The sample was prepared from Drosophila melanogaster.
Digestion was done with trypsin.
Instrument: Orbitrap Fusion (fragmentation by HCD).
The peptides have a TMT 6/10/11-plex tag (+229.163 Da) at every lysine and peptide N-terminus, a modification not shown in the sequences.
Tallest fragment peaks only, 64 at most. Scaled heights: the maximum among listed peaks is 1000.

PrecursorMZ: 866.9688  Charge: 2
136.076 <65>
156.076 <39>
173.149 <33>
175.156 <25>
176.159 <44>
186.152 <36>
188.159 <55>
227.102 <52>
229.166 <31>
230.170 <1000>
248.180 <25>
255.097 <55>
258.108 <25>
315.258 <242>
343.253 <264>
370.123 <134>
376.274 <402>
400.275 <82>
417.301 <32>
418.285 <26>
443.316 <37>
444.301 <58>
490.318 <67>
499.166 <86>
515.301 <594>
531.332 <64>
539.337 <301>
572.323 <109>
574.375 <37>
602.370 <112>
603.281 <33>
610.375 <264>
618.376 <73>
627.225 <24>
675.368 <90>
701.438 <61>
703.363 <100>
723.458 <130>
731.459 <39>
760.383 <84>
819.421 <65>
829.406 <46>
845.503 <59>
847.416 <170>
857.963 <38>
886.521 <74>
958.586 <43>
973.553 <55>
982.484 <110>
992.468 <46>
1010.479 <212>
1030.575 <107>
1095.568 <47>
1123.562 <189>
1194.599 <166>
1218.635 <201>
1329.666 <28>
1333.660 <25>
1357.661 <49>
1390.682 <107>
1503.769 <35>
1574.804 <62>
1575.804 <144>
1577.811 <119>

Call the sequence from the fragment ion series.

The neutral mass of the precursor (m/z 866.9688, 2+) is 1731.923 Da.

y ions read from the C-terminal end; the starting point is water plus a proton (19.018):
y1 376.274: +357.256 = K(+229.16)
y2 539.337: +163.063 = Y
y3 610.375: +71.038 = A
y4 723.458: +113.083 = L/I
y5 886.521: +163.063 = Y
y6 973.553: +87.032 = S
y7 1030.575: +57.022 = G
y9 1218.635: +188.060 = maybe G + M, or S + T; order not shown
y10 1333.660: +115.025 = D
y11 1390.682: +57.022 = G
From the final y ion to the whole peptide (MH+): 342.25 = L/I with the terminal +229.16

In the b series, reading runs from the N-terminus and begins at a proton (1.007):
b1 343.253: +342.246 = L/I with the terminal +229.16
b2 400.275: +57.022 = G
b3 515.301: +115.026 = D
b4 572.323: +57.022 = G
b5 703.363: +131.040 = M
b6 760.383: +57.020 = G
b7 847.416: +87.033 = S
b8 1010.479: +163.063 = Y
b9 1123.562: +113.083 = L/I
b10 1194.599: +71.037 = A
b11 1357.661: +163.062 = Y
Last b ion to MH+ minus water: 357.26 = K(+229.16)

The matched peptide reads IGDGMGSYLAYK and has a calculated mass of 1731.927 Da. Caveat: nothing in these steps tells L from I.

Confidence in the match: 99%
Marked peaks: 230.17 intact tag, 515.30 b3, 376.27 y1, 539.34 y2, 610.38 y3, 343.25 b1, 315.26 a1, 1010.48 b8, 1218.64 y9, 1123.56 b9, 847.42 b7, 1194.60 b10, 723.46 y4, 982.48 a8, 572.32 b4, 1030.58 y7, 1390.68 y11, 703.36 b5, 675.37 a5, 760.38 b6, 400.28 b2, 886.52 y5, 819.42 a7, 136.08 imm(Y), 973.55 y6, 1357.66 b11, 1095.57 a9, 829.41 b7-H2O, 992.47 b8-H2O, 857.96 parent-H2O++, 1329.67 a11, 1333.66 y10